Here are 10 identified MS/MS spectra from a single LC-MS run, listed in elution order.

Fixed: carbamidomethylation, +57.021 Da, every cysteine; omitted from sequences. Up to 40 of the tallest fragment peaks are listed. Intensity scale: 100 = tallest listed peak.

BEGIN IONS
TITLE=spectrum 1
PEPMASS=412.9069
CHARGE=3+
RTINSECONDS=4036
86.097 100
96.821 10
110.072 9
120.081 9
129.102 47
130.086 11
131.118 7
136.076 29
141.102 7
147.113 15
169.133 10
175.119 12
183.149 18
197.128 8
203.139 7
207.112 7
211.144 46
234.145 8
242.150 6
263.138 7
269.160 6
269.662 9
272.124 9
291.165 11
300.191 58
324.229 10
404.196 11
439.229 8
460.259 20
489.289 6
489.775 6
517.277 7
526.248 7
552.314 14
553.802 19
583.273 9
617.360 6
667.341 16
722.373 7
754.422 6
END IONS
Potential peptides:
  LQQIHSGNVLK: strong
Modifications: none
Chemical formula: C54H93N17O16
Fragment assignments: imm L/I at 86.10, imm H at 110.07, y(1)-H2O+ at 129.10, y(1)-NH3+ at 130.09, y(1)+ at 147.11, b(2)+ at 242.15, y(9)-H2O++ at 489.29, y(9)-NH3++ at 489.78, y(10)-NH3++ at 553.80, y(6)+ at 617.36, y(7)+ at 754.42

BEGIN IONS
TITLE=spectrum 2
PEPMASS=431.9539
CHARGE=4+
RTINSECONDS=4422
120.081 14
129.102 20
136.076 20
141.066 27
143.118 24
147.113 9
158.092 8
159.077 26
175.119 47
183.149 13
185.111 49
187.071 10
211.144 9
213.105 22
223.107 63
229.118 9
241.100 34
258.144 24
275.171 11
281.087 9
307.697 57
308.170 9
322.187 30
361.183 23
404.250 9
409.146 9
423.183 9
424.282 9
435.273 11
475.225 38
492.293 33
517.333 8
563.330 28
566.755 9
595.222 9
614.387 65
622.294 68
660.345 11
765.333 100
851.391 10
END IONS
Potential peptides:
  GEGIHVSGHGFQEDQK: strong
Modifications: none
Chemical formula: C73H109N23O26
Fragment assignments: imm F at 120.08, y(1)-H2O+ at 129.10, y(1)+ at 147.11, a(2)+ at 159.08, b(2)+ at 187.07, y(2)-NH3+ at 258.14, y(2)+ at 275.17, y(10)++ at 566.76, y(7)+ at 851.39

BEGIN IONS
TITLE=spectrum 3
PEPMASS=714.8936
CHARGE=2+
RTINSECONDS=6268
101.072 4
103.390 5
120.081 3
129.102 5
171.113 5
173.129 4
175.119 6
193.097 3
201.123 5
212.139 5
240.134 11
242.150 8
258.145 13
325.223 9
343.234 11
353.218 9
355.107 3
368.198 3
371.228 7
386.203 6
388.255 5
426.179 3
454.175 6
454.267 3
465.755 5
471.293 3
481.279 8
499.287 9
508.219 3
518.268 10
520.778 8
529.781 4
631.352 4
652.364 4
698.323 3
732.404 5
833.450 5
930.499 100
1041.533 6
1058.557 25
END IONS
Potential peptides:
  LGSIQPTTLGQASR: very strong
Modifications: none
Chemical formula: C60H105N19O21
Fragment assignments: imm Q at 101.07, b(2)+ at 171.11, internal-SI-CO at 173.13, y(1)+ at 175.12, internal-SI at 201.12, b(3)-H2O+ at 240.13, internal-IQ at 242.15, b(3)+ at 258.15, a(4)+ at 343.23, b(4)-H2O+ at 353.22, b(4)+ at 371.23, internal-GSIQ at 386.20, y(9)++ at 465.76, a(5)+ at 471.29, b(5)-H2O+ at 481.28, b(5)+ at 499.29, y(5)+ at 518.27, y(10)-H2O++ at 520.78, y(10)++ at 529.78, y(6)+ at 631.35, y(7)+ at 732.40, y(8)+ at 833.45, y(9)+ at 930.50, y(10)-NH3+ at 1041.53, y(10)+ at 1058.56

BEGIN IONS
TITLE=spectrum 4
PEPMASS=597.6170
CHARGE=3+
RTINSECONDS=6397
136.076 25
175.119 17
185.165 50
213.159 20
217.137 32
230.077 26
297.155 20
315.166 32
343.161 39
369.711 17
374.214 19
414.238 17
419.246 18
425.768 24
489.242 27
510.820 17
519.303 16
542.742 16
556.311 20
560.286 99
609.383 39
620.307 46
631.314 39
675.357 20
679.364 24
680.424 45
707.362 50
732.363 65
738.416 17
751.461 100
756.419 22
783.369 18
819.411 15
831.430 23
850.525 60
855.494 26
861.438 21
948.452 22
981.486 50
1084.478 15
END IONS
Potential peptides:
  RFQQFPGM[Oxidation]YPTM[Oxidation]AGK: strong
Modifications: oxidation on M8 and oxidation on M12
Chemical formula: C80H119N21O22S2
Fragment assignments: imm Y at 136.08, y(10)++ at 542.74, y(6)-CH4SO+ at 556.31, b(4)+ at 560.29, y(6)+ at 620.31, a(5)+ at 679.36, b(5)+ at 707.36, y(7)+ at 783.37, b(7)+ at 861.44, y(10)+ at 1084.48

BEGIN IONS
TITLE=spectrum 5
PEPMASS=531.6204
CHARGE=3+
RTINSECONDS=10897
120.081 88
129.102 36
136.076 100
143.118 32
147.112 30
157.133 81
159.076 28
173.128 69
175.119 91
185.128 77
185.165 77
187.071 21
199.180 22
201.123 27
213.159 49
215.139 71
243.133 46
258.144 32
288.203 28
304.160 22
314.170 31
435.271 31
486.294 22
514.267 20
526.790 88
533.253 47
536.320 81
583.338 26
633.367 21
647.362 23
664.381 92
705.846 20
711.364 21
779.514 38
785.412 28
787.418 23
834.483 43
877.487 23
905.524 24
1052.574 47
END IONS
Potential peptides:
  VLMSAGEAGLQTFIR: very strong
Modifications: none
Chemical formula: C70H117N19O21S
Fragment assignments: imm F at 120.08, y(1)+ at 175.12, a(2)+ at 185.17, b(2)+ at 213.16, y(2)+ at 288.20, y(3)+ at 435.27, y(4)+ at 536.32, y(5)+ at 664.38, y(7)+ at 834.48, y(8)+ at 905.52

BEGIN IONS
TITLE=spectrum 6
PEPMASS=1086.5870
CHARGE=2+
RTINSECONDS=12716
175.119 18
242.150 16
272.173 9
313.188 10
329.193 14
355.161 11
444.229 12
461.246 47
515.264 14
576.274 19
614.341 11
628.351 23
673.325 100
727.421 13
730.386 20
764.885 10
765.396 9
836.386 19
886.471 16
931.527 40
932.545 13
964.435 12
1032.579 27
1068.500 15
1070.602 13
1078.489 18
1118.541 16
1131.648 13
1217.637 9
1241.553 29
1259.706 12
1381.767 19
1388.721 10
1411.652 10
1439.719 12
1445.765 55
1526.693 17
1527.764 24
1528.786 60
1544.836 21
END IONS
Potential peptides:
  MALQALVGEQVTPSM[Oxidation]LNLLK: strong
Modifications: oxidation on M15
Chemical formula: C95H166N24O29S2
Fragment assignments: internal-ALQ at 313.19, b(4)+ at 444.23, b(5)+ at 515.26, b(6)+ at 628.35, b(7)+ at 727.42, y(8)+ at 931.53, y(9)+ at 1032.58, y(10)+ at 1131.65, y(11)+ at 1259.71, y(13)-CH4SO+ at 1381.77, y(13)+ at 1445.77, y(14)+ at 1544.84

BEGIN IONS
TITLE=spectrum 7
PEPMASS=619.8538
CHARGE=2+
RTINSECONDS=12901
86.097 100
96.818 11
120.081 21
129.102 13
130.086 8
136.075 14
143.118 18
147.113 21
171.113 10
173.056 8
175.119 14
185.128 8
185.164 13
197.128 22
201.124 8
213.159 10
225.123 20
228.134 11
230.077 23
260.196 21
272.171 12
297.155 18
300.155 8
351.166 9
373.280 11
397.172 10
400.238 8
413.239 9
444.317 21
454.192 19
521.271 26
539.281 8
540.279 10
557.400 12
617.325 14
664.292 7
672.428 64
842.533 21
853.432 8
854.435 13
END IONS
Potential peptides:
  [Gln->pyro-Glu]-QLGDGIDIALLK: very strong
Modifications: cyclisation to pyroglutamate on the N-terminus
Chemical formula: C56H95N13O18
Fragment assignments: imm L/I at 86.10, y(1)-H2O+ at 129.10, y(1)-NH3+ at 130.09, internal-LG-CO at 143.12, y(1)+ at 147.11, internal-LG at 171.11, internal-GD at 173.06, internal-IA at 185.13, a(2)+ at 197.13, b(2)+ at 225.12, internal-GDG at 230.08, y(2)+ at 260.20, internal-DIA at 300.16, y(3)+ at 373.28, b(4)+ at 397.17, internal-IDIA at 413.24, y(4)+ at 444.32, b(5)+ at 454.19, y(5)+ at 557.40, b(7)-H2O+ at 664.29, y(6)+ at 672.43, y(8)+ at 842.53

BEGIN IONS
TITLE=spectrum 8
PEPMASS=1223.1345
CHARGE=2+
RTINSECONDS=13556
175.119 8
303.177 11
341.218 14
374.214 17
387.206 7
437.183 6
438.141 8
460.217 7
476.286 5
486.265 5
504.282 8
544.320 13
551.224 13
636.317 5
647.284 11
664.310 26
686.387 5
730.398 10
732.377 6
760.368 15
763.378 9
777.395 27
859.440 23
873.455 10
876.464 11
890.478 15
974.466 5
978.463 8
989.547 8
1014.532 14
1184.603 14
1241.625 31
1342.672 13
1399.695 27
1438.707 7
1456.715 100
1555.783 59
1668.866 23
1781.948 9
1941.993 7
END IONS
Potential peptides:
  LINYCLIVGGTGPLDEWGIAGAR: very strong
Modifications: only the fixed ones
Chemical formula: C110H173N29O32S
Fragment assignments: y(1)+ at 175.12, y(3)+ at 303.18, b(3)+ at 341.22, y(4)+ at 374.21, internal-CLI at 387.21, internal-YCL at 437.18, internal-NYC at 438.14, a(4)+ at 476.29, b(4)-H2O+ at 486.27, b(4)+ at 504.28, y(6)+ at 544.32, internal-INYC at 551.22, a(5)+ at 636.32, b(5)-NH3+ at 647.28, b(5)+ at 664.31, y(7)+ at 730.40, b(6)-NH3+ at 760.37, b(6)+ at 777.40, y(8)+ at 859.44, b(7)-NH3+ at 873.46, b(7)+ at 890.48, y(9)+ at 974.47, b(8)+ at 989.55, y(11)+ at 1184.60, y(12)+ at 1241.63, y(13)+ at 1342.67, y(14)+ at 1399.70, y(15)-H2O+ at 1438.71, y(15)+ at 1456.72, y(16)+ at 1555.78, y(17)+ at 1668.87, y(18)+ at 1781.95, y(19)+ at 1941.99

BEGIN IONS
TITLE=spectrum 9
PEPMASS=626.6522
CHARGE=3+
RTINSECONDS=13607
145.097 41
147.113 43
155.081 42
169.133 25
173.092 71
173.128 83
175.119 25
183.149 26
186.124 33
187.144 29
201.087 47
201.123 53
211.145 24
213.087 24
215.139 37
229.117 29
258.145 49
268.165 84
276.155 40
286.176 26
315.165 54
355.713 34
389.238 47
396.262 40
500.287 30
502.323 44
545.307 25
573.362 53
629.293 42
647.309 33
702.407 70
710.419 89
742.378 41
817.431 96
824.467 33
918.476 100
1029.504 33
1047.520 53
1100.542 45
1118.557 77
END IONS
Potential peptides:
  ATLMETIAETDEALIEK: very strong
Modifications: none
Chemical formula: C80H136N18O31S
Fragment assignments: a(2)+ at 145.10, y(1)+ at 147.11, b(2)-H2O+ at 155.08, b(2)+ at 173.09, internal-TL-CO at 187.14, internal-AE at 201.09, internal-TL at 215.14, y(2)-H2O+ at 258.15, b(3)-H2O+ at 268.17, y(2)+ at 276.16, b(3)+ at 286.18, y(3)+ at 389.24, y(4)+ at 502.32, y(5)+ at 573.36, b(6)-H2O+ at 629.29, b(6)+ at 647.31, y(6)+ at 702.41, b(7)-H2O+ at 742.38, y(7)+ at 817.43, y(8)+ at 918.48, y(9)-H2O+ at 1029.50, y(9)+ at 1047.52, y(10)-H2O+ at 1100.54, y(10)+ at 1118.56

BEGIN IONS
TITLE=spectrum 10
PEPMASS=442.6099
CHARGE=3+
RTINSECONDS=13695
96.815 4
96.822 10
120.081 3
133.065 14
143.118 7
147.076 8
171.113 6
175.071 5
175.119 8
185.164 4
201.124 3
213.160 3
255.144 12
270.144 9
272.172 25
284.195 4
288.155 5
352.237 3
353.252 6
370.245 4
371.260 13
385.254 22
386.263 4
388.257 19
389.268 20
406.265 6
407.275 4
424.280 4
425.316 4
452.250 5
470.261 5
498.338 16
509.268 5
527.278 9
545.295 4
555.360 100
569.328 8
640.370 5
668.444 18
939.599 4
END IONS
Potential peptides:
  SSLVASLLGLIPR: very strong
Modifications: none
Chemical formula: C60H108N16O17
Fragment assignments: internal-VA-CO at 143.12, a(2)+ at 147.08, internal-VA at 171.11, b(2)+ at 175.07, y(1)+ at 175.12, internal-LV-CO at 185.16, internal-SL at 201.12, internal-LV at 213.16, y(2)-NH3+ at 255.14, b(3)-H2O+ at 270.14, y(2)+ at 272.17, internal-LVA at 284.20, b(3)+ at 288.16, y(3)+ at 385.25, y(4)+ at 498.34, b(6)-H2O+ at 527.28, b(6)+ at 545.30, y(5)+ at 555.36, b(7)-H2O+ at 640.37, y(6)+ at 668.44, y(9)+ at 939.60

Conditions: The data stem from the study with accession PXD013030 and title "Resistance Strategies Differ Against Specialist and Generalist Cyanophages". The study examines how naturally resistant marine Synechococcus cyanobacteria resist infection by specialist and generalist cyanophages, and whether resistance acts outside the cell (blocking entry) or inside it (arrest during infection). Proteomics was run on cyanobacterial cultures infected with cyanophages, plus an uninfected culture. Conditions of this sample: organism: Synechococcus; treatment: uninfected. For digestion, trypsin was used. MS instrument: Q Exactive | fragmentation: HCD.